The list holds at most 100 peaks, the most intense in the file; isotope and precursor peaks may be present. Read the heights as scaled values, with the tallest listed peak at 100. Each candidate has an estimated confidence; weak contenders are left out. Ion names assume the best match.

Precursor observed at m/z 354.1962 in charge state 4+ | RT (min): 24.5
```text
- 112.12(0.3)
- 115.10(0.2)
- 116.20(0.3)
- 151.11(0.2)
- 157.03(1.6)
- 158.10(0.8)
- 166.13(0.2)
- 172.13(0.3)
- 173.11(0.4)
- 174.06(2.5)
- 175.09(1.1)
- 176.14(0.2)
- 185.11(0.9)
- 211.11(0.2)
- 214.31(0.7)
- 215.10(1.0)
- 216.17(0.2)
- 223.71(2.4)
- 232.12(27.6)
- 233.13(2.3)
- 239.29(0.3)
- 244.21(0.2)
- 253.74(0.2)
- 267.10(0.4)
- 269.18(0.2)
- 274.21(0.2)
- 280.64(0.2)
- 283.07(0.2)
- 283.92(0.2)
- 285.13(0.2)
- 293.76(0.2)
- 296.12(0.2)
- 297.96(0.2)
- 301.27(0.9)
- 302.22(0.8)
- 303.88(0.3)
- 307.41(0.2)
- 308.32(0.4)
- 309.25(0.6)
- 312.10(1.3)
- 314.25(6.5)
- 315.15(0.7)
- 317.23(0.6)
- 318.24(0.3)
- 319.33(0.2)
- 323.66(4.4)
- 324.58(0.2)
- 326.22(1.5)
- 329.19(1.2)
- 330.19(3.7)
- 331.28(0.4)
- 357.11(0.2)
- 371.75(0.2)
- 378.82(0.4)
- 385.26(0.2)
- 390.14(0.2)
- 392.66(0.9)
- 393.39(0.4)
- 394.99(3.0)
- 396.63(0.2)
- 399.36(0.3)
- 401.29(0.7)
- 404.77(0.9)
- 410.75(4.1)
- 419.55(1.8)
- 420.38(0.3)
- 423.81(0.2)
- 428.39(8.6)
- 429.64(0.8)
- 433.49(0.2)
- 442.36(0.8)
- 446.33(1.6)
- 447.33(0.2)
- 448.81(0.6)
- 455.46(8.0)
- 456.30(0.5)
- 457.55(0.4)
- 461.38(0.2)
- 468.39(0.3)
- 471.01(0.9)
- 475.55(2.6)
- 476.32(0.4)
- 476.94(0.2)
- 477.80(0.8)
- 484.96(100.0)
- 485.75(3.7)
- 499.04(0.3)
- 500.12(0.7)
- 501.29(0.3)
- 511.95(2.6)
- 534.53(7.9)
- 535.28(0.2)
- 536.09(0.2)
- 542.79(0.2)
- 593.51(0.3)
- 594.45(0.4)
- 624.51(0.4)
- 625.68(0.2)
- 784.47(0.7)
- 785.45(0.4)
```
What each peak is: 232.12 y2 +GR, 174.06 y3^2 +N(deam), 223.71 y4^2 +V, 410.75 y10^3, 428.39 b7^2, 484.96 b8^2 +L, 323.66 b8^3, 534.53 b9^2 +V, 394.99 b10^3 +N(deam), 330.19 y3-NH3
ID: ALC(cam)RKPELVN(deam)GR (firm)
Modified residues: carbamidomethylation on C3 and deamidation on N10 | Molecular formula: C59H104N20O18S | Precursor mass error: -0.1 ppm | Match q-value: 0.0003 | Protein match: C4b-binding protein alpha chain (C4BPA, P04003) | Residues: 482-493 | Organism: Homo sapiens | Measured neutral mass: 1412.756 Da | Order not shown by the fragments: A1-L2, C3-E7, G11-R12

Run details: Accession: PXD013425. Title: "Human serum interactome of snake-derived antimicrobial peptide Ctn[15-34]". The analysed material came from Homo sapiens. Digestion protease: trypsin. MS2 spectra: CID, acquired on LTQ Orbitrap Velos. Expect fragment mass errors of up to 0.5 m/z.